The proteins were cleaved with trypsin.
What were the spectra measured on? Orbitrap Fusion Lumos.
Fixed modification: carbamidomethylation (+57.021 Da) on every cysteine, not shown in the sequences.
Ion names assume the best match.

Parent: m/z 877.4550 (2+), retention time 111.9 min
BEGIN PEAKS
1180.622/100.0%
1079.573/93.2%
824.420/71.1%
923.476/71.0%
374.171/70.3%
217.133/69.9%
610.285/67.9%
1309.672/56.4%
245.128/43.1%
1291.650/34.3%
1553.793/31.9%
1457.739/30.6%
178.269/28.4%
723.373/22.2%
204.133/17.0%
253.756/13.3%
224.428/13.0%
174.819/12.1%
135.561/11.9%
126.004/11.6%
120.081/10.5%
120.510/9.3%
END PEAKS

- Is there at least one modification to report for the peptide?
  None.

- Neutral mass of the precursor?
  1752.895 Da, from (m/z − 1.00728) × 2.

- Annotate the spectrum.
  y2 +GK 204.133, y6 610.285, y7 +I 723.373, y8 +T 824.420, y9 +V 923.476, y11 +GV 1079.573, y12 +T 1180.622, y13 +E 1309.672, y15 +PF 1553.793, y13-H2O 1291.650, internal-PF-CO 217.133, internal-PF 245.128, internal-PFE 374.171, immonium F 120.081

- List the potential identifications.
  LSPFETGVVTIGSFDGK (confidence 0.99)

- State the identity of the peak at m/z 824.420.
  m/z 824.420 corresponds to y8, i.e. the last 8 residues (TIGSFDGK), charge 1+.

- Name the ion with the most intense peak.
  Ion y12 is the peak at m/z 1180.622: the last 12 residues (TGVVTIGSFDGK), charge 1+.

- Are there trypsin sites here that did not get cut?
  None were missed.

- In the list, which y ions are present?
  y2, y6, y7, y8, y9, y11, y12, y13 and y15.